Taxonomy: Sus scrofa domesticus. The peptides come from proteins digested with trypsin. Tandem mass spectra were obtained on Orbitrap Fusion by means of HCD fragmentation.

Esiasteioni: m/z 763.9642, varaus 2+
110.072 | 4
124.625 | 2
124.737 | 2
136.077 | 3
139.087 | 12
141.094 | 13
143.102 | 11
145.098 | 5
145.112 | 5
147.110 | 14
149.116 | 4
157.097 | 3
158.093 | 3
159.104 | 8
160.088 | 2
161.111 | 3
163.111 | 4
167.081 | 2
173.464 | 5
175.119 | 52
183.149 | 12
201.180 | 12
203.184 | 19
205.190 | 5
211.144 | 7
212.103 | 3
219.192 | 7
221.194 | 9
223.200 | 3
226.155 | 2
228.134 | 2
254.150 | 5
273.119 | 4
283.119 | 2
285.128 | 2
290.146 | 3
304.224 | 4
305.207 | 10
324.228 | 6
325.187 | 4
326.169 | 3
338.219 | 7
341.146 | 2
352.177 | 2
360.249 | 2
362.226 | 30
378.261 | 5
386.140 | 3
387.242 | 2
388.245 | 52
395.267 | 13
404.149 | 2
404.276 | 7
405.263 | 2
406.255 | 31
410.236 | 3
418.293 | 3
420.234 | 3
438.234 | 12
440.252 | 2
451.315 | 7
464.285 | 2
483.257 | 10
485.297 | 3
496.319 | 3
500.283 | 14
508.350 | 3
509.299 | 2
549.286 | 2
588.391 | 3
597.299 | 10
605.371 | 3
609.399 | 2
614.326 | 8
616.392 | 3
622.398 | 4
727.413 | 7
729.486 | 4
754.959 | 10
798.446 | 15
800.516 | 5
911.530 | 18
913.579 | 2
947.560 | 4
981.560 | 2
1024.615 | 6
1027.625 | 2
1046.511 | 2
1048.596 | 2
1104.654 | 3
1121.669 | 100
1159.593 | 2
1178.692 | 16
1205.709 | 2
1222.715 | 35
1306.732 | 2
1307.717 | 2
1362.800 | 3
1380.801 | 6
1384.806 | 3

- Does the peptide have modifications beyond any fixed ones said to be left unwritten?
  Yes, the peptide is modified: an iTRAQ 8-plex tag on the N-terminus.

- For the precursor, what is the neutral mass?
  1525.914 Da; that is (m/z − 1.00728) times 2.

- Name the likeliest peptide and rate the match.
  [+304.2054]-TPILAINPIDR
ID confidence: 99%

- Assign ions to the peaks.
  1121.669 [y10]; 175.119 [y1]; 911.530 [y8]; 798.446 [y7]; 500.283 [y4]; 395.267 [internal PILA]; 183.149 [internal PI-CO]; 483.257 [y4-NH3]; 597.299 [y5-NH3]; 754.959 [prec-H2O(2+)]; 614.326 [y5]; 727.413 [y6]; 211.144 [internal PI]; 324.228 [internal PIL]; 1024.615 [y9]; 378.261 [a1]; 800.516 [b5]; 325.187 [internal INP]; 273.119 [y2-NH3]; 729.486 [b4]; 616.392 [b3]; 508.350 [internal PILAI]; 326.169 [internal PID]; 485.297 [b2-H2O]; 212.103 [internal NP]; 158.093 [y1-NH3]; 290.146 [y2]; 228.134 [internal IN]